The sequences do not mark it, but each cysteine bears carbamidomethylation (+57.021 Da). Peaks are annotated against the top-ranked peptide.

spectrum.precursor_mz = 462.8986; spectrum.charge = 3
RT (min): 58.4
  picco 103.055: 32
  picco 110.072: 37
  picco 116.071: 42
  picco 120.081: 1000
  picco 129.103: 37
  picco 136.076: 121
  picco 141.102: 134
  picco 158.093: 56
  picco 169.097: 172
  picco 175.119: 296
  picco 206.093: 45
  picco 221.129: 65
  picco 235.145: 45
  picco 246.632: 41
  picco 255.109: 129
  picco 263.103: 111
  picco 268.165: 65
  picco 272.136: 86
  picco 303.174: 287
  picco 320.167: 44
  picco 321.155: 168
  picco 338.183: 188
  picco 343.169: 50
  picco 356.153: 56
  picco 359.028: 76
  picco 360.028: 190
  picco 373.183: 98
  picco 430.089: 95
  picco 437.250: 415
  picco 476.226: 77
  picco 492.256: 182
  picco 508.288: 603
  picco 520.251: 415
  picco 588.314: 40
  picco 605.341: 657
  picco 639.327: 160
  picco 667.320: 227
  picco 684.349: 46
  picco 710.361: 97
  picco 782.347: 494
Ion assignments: {"120.081": "imm(F)", "136.076": "imm(Y)", "141.102": "internal PA-28", "158.093": "y1-17", "169.097": "internal PA", "175.119": "y1", "255.109": "b2-17", "263.103": "internal FD", "268.165": "internal PAV", "272.136": "b2", "303.174": "y5^2", "321.155": "y2-17", "338.183": "y2", "356.153": "b3-17", "373.183": "b3", "437.250": "y3", "492.256": "a4", "508.288": "y4", "520.251": "b4", "588.314": "y5-17", "605.341": "y5", "639.327": "a5", "667.320": "b5", "782.347": "b6"}
Possible identities:
1. DRTFFDPAVYR | 99%
PTMs: none
Elemental formula: C64H91N17O18
Explained intensity: 86%
Source protein: Proline iminopeptidase (DPMN_057837, A0A9D4HFD0)
Taxon: Dreissena polymorpha
Observed mass: 1385.674 Da
Order taken from the database: D1-R2

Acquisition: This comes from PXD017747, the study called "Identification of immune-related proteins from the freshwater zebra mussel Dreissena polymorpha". Source species: Dreissena polymorpha. Proteins were digested with trypsin. These spectra were measured on Q Exactive HF.